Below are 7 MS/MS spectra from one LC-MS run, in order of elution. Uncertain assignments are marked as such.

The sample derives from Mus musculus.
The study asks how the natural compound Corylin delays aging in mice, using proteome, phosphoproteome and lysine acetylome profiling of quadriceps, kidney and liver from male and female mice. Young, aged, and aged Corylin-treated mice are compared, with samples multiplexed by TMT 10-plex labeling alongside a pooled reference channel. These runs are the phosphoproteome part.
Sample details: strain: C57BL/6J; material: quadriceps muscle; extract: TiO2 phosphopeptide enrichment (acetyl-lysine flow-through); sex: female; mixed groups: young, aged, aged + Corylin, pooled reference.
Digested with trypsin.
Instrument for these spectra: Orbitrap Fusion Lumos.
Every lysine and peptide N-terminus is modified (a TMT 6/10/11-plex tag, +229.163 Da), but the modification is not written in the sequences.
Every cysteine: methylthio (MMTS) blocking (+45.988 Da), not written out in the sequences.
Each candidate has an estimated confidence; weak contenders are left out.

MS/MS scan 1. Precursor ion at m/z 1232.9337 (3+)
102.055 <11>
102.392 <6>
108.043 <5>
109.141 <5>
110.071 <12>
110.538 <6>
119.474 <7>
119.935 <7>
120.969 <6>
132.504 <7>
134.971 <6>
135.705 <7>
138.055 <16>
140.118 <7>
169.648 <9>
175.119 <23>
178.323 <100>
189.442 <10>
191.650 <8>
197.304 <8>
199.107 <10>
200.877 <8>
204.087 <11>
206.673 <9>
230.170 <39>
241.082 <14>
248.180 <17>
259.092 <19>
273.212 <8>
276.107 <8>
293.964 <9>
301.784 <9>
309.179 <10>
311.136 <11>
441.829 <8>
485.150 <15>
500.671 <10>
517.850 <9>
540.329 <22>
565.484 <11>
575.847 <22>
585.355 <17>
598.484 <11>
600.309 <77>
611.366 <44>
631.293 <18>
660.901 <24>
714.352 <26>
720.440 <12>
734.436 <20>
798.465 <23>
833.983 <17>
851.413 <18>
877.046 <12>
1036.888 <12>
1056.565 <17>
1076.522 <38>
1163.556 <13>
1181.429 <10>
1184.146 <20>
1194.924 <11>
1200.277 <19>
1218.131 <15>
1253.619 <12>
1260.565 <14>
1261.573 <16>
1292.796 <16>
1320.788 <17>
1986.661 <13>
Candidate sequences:
#1 RLLGPQNAAAVFQAQNS(ph)DVQDSPQHNPEQAR with an M+1 precursor (prob. 85%)
Fragment assignments: 175.119 = y1 +R; 600.309 = y5; 714.352 = y6 +N; 851.413 = y7 +H; 1076.522 = y9 +PQ; 1163.556 = y10 +S; 540.329 = b8^2; 575.847 = b9^2 +A; 611.366 = b10^2 +A; 1320.788 = b11 +V; 660.901 = b11^2; 734.436 = b12^2 +F; 798.465 = b13^2 +Q; 833.983 = b14^2 +A; 1260.565 = y11-H2O; 1218.131 = b21-H3PO4^2; 1292.796 = a11; 102.055 = imm E; 110.071 = imm H; 230.170 = tag ion; 1261.573 = y11-H2O iso1

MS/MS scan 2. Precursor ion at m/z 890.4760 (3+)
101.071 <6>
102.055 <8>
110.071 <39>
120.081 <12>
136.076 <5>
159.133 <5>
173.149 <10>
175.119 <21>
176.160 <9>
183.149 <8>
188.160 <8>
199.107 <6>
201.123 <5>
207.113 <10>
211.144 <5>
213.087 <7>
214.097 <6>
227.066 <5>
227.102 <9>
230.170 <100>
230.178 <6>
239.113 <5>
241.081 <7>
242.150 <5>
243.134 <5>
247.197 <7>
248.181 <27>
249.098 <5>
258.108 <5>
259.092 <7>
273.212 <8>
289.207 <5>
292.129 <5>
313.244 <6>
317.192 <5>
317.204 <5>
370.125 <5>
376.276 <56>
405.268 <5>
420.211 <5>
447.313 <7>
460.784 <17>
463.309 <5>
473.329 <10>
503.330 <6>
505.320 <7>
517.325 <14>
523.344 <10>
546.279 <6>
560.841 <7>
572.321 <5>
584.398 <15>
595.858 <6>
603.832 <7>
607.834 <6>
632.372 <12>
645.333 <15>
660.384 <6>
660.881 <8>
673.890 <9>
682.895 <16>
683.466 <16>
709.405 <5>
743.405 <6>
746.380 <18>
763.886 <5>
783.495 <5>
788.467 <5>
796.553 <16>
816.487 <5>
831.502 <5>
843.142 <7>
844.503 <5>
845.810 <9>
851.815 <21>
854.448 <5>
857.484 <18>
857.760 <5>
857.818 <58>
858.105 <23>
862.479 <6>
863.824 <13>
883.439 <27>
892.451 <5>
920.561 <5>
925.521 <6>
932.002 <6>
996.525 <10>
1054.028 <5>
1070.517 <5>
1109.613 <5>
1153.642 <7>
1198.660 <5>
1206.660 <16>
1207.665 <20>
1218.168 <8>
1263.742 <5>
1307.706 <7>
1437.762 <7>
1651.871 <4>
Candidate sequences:
#1 SKYT(ph)LTETPLLHTAQEAAR with an M+1 precursor (prob. 85%)
#2 S(ph)KYTLTETPLLHTAQEAAR with an M+1 precursor (prob. 10%)
The site of the modification is ambiguous.
Fragment assignments (best match): 175.119 = y1 +R; 317.192 = y3 +AA; 645.333 = y6 +AQE; 746.380 = y7 +T; 883.439 = y8 +H; 996.525 = y9 +L; 1109.613 = y10 +L; 1206.660 = y11 +P; 603.832 = y11^2; 1307.706 = y12 +T; 317.204 = b1 +S; 920.561 = b4-H3PO4; 460.784 = b4-H3PO4^2; 517.325 = b5-H3PO4^2; 607.834 = b6-H2O^2; 1263.742 = b7-H3PO4; 632.372 = b7-H3PO4^2; 682.895 = b8-H3PO4^2; 844.503 = b11-H3PO4^2; 1198.660 = b18-H3PO4^2; 289.207 = a1; 857.484 = precursor-H3PO4^3; 101.071 = imm Q; 102.055 = imm E; 110.071 = imm H; 136.076 = imm Y; 230.170 = tag ion; 857.818 = precursor-H3PO4^3 iso1; 1207.665 = y11 iso1

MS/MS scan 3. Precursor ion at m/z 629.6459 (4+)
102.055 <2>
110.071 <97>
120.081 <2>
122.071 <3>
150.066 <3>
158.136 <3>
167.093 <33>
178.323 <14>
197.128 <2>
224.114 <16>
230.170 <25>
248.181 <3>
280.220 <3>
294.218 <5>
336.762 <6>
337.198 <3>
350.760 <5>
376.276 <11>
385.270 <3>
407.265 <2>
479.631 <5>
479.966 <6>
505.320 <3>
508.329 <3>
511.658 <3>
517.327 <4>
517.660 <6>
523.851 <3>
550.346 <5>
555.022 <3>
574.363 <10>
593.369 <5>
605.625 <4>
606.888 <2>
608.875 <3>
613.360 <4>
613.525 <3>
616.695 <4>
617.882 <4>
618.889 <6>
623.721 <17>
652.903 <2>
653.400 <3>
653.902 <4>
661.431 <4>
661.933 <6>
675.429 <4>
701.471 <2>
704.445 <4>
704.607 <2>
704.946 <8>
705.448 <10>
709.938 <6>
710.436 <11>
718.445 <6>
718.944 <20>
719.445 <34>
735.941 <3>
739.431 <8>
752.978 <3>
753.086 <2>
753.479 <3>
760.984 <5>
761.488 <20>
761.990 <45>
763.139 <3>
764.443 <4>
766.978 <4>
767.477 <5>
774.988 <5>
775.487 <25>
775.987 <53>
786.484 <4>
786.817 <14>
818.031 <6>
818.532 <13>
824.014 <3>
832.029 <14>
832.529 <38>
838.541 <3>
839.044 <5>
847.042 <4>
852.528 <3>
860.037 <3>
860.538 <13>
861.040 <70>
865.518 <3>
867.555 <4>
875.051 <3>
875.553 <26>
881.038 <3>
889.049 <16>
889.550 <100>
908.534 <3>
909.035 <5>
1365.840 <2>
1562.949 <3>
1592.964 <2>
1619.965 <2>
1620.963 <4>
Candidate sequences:
#1 KIS(-h2o)GTTALQEALKEK (prob. 35%)
Fragment assignments: 376.276 = y1 +K; 505.320 = y2 +E; 523.851 = y5^2 +ALK; 908.534 = y13^2; 294.218 = b1^2 +K; 350.760 = b2^2 +I; 385.270 = b3^2 +S(-h2o); 550.346 = b7^2; 606.888 = b8^2 +L; 865.518 = y12-NH3^2; 102.055 = imm E; 230.170 = tag ion; 909.035 = y13^2 iso1

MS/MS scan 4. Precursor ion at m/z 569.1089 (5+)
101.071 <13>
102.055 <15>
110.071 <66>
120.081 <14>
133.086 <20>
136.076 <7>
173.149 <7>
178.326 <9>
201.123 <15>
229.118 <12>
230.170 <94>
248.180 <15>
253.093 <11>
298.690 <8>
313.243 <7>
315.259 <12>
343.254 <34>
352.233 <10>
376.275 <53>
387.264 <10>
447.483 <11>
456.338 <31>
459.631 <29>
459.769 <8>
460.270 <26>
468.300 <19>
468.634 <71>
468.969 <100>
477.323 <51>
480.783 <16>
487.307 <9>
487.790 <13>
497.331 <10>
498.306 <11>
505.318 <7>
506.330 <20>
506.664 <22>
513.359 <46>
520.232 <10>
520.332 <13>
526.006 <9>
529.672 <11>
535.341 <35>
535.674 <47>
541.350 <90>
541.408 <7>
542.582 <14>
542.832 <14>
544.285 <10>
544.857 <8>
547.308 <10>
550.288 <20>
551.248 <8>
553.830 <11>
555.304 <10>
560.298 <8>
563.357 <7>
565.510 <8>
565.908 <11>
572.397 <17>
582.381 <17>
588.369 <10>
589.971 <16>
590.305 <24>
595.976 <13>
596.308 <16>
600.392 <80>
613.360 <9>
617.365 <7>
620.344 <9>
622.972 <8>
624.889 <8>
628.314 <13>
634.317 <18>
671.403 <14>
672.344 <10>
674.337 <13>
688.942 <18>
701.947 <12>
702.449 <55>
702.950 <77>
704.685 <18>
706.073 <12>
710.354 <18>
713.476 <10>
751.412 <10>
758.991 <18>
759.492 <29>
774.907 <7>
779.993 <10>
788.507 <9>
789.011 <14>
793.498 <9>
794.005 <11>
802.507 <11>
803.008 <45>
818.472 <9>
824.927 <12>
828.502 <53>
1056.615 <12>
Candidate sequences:
#1 LLGSIDIDHT(ph)Q(deam)YKFGHTK (prob. 30%)
#2 LLGSIDIDHTQY(ph)KFGHTK with an M+1 precursor (prob. 30%)
#3 LLGSIDIDHT(ph)QYKFGHTK with an M+1 precursor (prob. 25%)
Fragment assignments (best match): 376.275 = y1 +K; 477.323 = y2 +T; 671.403 = y4 +GH; 818.472 = y5 +F; 588.369 = y6^2 +K; 824.927 = y9^2 +T(ph)Q(deam)Y; 550.288 = y9^3; 595.976 = y10^3 +H; 634.317 = y11^3 +D; 710.354 = y13^3 +DI; 343.254 = b1 +L; 456.338 = b2 +L; 513.359 = b3 +G; 600.392 = b4 +S; 713.476 = b5 +I; 828.502 = b6 +D; 1056.615 = b8 +ID; 298.690 = y3-H2O^2; 582.381 = b4-H2O; 315.259 = a1; 572.397 = a4; 565.510 = precursor-H2O^5; 110.071 = imm H; 120.081 = imm F; 136.076 = imm Y; 230.170 = tag ion; 596.308 = y10^3 iso1

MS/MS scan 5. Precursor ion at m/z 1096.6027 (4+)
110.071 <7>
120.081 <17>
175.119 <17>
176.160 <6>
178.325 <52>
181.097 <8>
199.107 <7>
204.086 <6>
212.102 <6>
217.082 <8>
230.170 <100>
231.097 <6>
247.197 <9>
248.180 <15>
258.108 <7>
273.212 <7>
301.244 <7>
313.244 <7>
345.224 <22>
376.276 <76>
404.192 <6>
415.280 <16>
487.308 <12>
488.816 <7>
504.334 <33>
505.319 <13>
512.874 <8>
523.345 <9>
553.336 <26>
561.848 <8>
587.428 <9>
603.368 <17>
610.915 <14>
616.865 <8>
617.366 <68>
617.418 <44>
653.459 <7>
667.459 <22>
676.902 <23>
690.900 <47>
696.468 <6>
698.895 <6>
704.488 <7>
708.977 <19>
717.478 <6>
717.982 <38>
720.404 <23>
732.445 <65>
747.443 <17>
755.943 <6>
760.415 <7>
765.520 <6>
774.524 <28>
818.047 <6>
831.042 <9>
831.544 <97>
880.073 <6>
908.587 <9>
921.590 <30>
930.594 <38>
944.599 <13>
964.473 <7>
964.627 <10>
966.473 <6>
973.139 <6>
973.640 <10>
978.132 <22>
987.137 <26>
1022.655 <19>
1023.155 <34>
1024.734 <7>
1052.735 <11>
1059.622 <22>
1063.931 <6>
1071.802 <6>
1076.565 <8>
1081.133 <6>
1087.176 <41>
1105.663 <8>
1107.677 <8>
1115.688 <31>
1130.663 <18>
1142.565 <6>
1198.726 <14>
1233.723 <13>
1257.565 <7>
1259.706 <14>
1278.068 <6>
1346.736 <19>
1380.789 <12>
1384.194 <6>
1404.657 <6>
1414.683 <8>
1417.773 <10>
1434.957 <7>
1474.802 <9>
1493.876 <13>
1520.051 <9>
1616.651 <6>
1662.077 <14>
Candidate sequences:
#1 RKPVLPALTINPTIAEGPS(ph)PTSEGASEAN(deam)LVDLQK with an M+1 precursor (prob. 90%)
Fragment assignments: 376.276 = y1 +K; 504.334 = y2 +Q; 617.418 = y3 +L; 732.445 = y4 +D; 944.599 = y6 +LV; 1059.622 = y7 +N(deam); 1130.663 = y8 +A; 1259.706 = y9 +E; 1346.736 = y10 +S; 1417.773 = y11 +A; 1474.802 = y12 +G; 1052.735 = b5; 610.915 = b7^2 +PA; 667.459 = b8^2 +L; 1434.957 = b9 +T; 717.982 = b9^2; 774.524 = b10^2 +I; 1662.077 = b11 +N; 831.544 = b11^2; 880.073 = b12^2 +P; 930.594 = b13^2 +T; 987.137 = b14^2 +I; 1022.655 = b15^2 +A; 1087.176 = b16^2 +E; 1115.688 = b17^2 +G; 487.308 = y2-NH3; 708.977 = b9-H2O^2; 765.520 = b10-H2O^2; 921.590 = b13-H2O^2; 978.132 = b14-H2O^2; 1198.726 = b19-H3PO4^2; 1024.734 = a5; 181.097 = int(PT-H2O); 199.107 = int(PT); 212.102 = int(NP); 217.082 = int(SE); 258.108 = int(AEG); 230.170 = tag ion; 1023.155 = b15^2 iso1

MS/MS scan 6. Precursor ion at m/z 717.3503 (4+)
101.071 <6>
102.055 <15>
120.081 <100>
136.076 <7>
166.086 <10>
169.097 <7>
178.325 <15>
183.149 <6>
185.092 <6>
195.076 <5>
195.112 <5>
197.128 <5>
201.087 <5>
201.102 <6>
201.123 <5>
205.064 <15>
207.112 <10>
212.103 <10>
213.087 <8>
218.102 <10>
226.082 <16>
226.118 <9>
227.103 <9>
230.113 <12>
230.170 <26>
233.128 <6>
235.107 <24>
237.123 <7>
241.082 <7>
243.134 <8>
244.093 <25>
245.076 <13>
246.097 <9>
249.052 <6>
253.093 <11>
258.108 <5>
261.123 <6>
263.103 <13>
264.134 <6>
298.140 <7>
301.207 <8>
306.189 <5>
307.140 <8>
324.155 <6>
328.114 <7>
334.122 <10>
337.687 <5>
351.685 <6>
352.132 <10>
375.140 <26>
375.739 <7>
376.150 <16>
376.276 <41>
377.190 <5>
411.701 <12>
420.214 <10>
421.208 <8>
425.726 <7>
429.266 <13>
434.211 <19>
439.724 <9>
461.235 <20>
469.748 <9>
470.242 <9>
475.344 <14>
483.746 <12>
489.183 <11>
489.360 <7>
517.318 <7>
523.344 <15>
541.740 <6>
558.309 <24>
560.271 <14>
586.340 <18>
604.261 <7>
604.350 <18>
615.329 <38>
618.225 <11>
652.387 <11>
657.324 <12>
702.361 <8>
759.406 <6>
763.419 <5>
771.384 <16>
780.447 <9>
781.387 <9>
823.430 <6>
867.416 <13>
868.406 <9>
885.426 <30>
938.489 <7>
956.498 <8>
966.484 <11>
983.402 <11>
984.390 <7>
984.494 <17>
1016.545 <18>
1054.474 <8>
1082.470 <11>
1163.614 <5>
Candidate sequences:
#1 SVTSPISDFPAPPPY(ph)SAVSPPPEAF (prob. 75%)
#2 SVTSPISDFPAPPPYSAVS(ph)PPPEAF (prob. 10%)
The site of the modification is ambiguous.
Fragment assignments (best match): 166.086 = y1 +F; 237.123 = y2 +A; 560.271 = y5 +PPE; 657.324 = y6 +P; 517.318 = b3 +SVT; 604.350 = b4 +S; 1016.545 = b8; 1163.614 = b9 +F; 586.340 = b4-H2O; 102.055 = imm E; 120.081 = imm F; 136.076 = imm Y; 230.170 = tag ion

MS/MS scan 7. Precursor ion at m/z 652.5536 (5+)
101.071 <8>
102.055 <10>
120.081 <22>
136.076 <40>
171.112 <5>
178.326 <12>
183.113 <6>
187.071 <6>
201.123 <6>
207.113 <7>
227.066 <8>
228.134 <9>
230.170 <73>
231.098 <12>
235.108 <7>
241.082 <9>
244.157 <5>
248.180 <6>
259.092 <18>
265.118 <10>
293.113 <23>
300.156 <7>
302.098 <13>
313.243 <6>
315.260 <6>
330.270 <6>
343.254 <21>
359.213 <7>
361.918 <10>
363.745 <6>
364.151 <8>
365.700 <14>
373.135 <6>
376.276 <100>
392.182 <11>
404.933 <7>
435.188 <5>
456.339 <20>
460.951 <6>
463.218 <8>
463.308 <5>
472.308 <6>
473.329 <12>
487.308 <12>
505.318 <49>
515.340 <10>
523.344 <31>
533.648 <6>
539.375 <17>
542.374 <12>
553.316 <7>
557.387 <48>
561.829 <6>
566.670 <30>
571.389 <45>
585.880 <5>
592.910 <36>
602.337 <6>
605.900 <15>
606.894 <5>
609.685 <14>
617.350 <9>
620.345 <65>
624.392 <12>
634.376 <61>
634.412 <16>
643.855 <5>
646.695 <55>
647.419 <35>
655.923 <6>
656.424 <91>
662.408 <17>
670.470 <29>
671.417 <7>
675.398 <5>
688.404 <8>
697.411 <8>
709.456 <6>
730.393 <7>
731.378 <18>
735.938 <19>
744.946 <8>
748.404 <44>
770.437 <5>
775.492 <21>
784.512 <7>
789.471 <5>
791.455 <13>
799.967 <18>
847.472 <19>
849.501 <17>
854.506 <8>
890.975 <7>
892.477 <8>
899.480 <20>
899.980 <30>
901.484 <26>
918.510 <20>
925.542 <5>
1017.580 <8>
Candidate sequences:
#1 ILTINKCTLADDAAYEVAVQDEK with an M+2 precursor (prob. 99%)
Fragment assignments: 376.276 = y1 +K; 505.318 = y2 +E; 620.345 = y3 +D; 748.404 = y4 +Q; 847.472 = y5 +V; 918.510 = y6 +A; 1017.580 = y7 +V; 343.254 = b1 +I; 456.339 = b2 +L; 557.387 = b3 +T; 670.470 = b4 +I; 784.512 = b5 +N; 571.389 = b6^2 +K; 487.308 = y2-H2O; 244.157 = y2-H2O^2; 602.337 = y3-H2O; 730.393 = y4-H2O; 731.378 = y4-NH3; 365.700 = y4-H2O^2; 901.484 = y6-NH3; 539.375 = b3-H2O; 315.260 = a1; 300.156 = int(LAD); 302.098 = int(ADD); 364.151 = int(AYE); 373.135 = int(QDE); 392.182 = int(YEV); 435.188 = int(AAYE); 463.218 = int(AYEV); 101.071 = imm Q; 102.055 = imm E; 136.076 = imm Y; 230.170 = tag ion